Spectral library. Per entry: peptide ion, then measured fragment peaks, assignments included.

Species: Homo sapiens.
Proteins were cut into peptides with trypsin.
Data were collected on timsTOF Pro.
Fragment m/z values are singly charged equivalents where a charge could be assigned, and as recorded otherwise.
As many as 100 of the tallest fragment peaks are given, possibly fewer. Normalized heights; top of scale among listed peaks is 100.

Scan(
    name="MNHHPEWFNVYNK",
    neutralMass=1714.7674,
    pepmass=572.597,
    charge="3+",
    peaks=[(520.21,100,"b4"),(970.48,79,"y7"),(1698.77,74),(784.40,70,"y6"),(746.30,63,"b6"),(492.21,60,"a4"),(1193.50,59,"b9"),(1717.76,53),(620.30,49,"y5-17"),(1196.57,46,"y9"),(598.25,36),(1079.45,34,"b8"),(637.34,29,"y5"),(452.70,29),(389.18,27),(261.15,25,"y2"),(514.21,25),(360.16,24),(561.58,23),(1410.60,23),(537.97,23),(674.30,23,"internal PEWFN"),(1034.45,23),(252.11,21),(522.28,21),(436.19,20),(736.85,19),(1196.58,18),(647.30,17),(625.34,17),(533.23,17),(739.31,16),(658.31,16,"y10-18^2"),(667.33,16,"y10^2"),(408.66,15),(807.34,14),(517.72,14),(543.61,14),(590.28,14,"y9-17^2"),(676.31,14),(513.20,14),(589.24,13),(346.15,13,"internal HPE-18"),(1178.56,13,"y9-18"),(309.14,13,"b5^2"),(375.15,13),(705.32,12),(258.09,12),(364.16,12,"internal HPE"),(951.40,11),(352.17,11),(372.14,11),(719.81,11,"b11-17^2"),(713.79,11),(714.33,10),(730.32,10),(776.35,10,"b12-18^2"),(793.87,10),(314.11,10),(308.12,10),(387.16,10),(413.18,9,"internal PEW"),(932.39,9,"b7"),(904.39,9,"a7"),(912.43,8),(217.10,8),(259.13,8),(907.39,8),(1292.55,8,"b10"),(833.14,8),(843.39,8),(1054.45,7),(278.11,7),(229.06,7,"b2-17"),(1099.51,7,"y8"),(1132.54,7),(790.48,7),(936.43,7),(900.34,7),(1297.58,7),(247.09,6),(808.33,6),(834.35,6),(280.11,6),(316.59,6),(1047.49,6),(1005.47,6),(1161.52,6),(919.44,6),(866.38,6),(256.16,5),(1100.49,5),(1055.49,5),(227.10,5),(865.35,4),(981.93,4),(978.31,4),(980.45,4),(1045.43,3),(1082.51,1,"y8-17")]
)
Probability correct: 0.99